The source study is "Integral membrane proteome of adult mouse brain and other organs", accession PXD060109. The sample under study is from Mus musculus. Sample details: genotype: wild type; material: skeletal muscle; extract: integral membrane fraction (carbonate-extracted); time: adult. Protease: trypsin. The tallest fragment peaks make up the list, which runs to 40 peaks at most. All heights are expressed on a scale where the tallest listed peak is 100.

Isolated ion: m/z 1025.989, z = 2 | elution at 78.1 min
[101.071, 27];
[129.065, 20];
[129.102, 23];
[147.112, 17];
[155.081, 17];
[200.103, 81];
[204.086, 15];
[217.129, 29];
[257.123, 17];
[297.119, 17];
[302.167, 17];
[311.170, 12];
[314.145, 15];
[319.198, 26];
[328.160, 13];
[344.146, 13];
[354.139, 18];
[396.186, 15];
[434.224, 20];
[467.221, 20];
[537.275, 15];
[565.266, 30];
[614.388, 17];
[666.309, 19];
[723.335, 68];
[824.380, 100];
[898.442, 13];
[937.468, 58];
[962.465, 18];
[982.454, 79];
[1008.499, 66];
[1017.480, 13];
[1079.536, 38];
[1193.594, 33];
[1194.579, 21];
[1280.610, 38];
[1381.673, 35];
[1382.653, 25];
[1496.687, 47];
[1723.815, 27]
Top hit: GAAQGGLDTSNAALTGTMDTAK (prob. 0.99)
Modifications: none; Elemental formula: C82H139N25O34S; Bond coverage: 17 of 21; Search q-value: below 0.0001; Source protein: Perilipin-4 (Plin4, O88492); Position in protein: 1005-1026; Organism: Mus musculus; Measured neutral mass: 2049.963 Da
Fragment assignments: 147.112 (y1), 319.198 (y3), 434.224 (y4), 565.266 (y5), 666.309 (y6), 723.335 (y7), 824.380 (y8), 937.468 (y9), 1008.499 (y10), 1079.536 (y11), 1193.594 (y12), 1280.610 (y13), 1381.673 (y14), 1496.687 (y15), 1723.815 (y18), 129.065 (b2), 200.103 (b3), 328.160 (b4), 129.102 (y1-H2O), 302.167 (y3-NH3), 537.275 (b7-H2O), 101.071 (a2), 1017.480 (prec-NH3^2), 257.123 (int. AQG), 314.145 (int. AQGG)